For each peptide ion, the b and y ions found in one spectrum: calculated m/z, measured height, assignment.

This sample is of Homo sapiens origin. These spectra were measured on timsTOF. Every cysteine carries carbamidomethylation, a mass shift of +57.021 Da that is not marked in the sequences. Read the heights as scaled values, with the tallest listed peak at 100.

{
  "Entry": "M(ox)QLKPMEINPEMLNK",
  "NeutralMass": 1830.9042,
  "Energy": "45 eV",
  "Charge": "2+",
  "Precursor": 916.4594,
  "moz": [261.156,276.101,374.240,389.185,505.280,517.280,614.333,731.376,958.503,1218.586,1315.638,1443.733],
  "rel_int": [41,17,23,100,30,39,28,45,36,40,15,12],
  "label": ["y2","b2","y3","b3","y4","b4","b5","y6","y8","y10","y11","y12"]
}

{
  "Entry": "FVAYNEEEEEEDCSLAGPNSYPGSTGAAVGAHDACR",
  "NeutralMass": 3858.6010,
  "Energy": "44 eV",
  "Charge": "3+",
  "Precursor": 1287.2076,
  "moz": [318.181,521.214,542.751,713.828,724.330,786.331,795.360,838.876,972.935,1008.453,1108.511,1188.526,1240.500,1246.040,1272.575,1329.596,1568.646],
  "rel_int": [55,44,56,91,50,51,100,49,61,77,73,9,50,72,33,24,8],
  "label": ["b3","y4","y11²⁺","y15²⁺","b6","y7","y16²⁺","y17²⁺","y20²⁺","y21²⁺","y23²⁺","y24²⁺","b10","y25²⁺","y13","y14","y30²⁺"]
}

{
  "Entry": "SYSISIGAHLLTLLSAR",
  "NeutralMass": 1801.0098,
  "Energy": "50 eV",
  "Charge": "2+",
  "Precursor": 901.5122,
  "moz": [251.103,333.188,338.135,446.272,451.219,538.251,559.356,660.404,708.356,773.488,886.572,916.452,1023.631,1029.536,1094.668,1151.690,1264.774,1351.806],
  "rel_int": [100,61,60,73,42,84,59,56,25,63,63,39,10,8,47,75,41,18],
  "label": ["b2","y3","b3","y4","b4","b5","y5","y6","b7","y7","y8","b9","y9","b10","y10","y11","y12","y13"]
}

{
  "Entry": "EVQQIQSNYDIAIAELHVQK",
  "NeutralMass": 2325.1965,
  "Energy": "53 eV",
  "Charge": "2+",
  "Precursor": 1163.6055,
  "moz": [357.177,485.235,598.320,624.383,726.378,753.425,813.410,824.462,937.547,1236.695],
  "rel_int": [100,89,11,56,41,37,38,57,52,75],
  "label": ["b3","b4","b5","y5","b6","y6","b7","y7","y8","y11"]
}